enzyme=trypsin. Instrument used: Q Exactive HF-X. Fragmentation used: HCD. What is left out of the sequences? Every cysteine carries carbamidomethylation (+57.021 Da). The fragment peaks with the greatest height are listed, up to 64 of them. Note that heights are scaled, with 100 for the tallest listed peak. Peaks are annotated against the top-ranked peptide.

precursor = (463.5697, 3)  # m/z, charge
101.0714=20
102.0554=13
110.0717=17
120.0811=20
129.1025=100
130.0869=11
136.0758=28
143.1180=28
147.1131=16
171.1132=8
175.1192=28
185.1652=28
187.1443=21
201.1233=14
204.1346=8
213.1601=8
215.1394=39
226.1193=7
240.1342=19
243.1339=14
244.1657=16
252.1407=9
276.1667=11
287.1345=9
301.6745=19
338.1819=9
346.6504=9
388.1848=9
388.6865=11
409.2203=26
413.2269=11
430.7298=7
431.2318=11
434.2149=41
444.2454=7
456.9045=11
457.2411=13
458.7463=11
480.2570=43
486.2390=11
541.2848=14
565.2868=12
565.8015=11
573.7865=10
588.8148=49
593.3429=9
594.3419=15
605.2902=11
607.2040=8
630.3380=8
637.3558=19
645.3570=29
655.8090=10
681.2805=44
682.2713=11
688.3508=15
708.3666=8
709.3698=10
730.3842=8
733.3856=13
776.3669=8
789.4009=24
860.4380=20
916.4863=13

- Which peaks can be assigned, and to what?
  [(175.1192, "y1"), (413.2269, "y3"), (541.2848, "y4"), (688.3508, "y5"), (789.4009, "y6"), (860.4380, "y7"), (573.7865, "y10++"), (243.1339, "b2"), (486.2390, "y8-NH3++"), (215.1394, "a2"), (287.1345, "internal SAQ"), (101.0714, "immonium Q"), (102.0554, "immonium E"), (110.0717, "immonium H"), (120.0811, "immonium F")]

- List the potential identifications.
  1. LESAQATFQTHR (prob. 0.99)
Apparently also in the isolation window: EKYEKDIAAYR (3+, m/z 462.57): y2 338.1819, y3 409.2203, y4 480.2570, y5 593.3429, y6 708.3666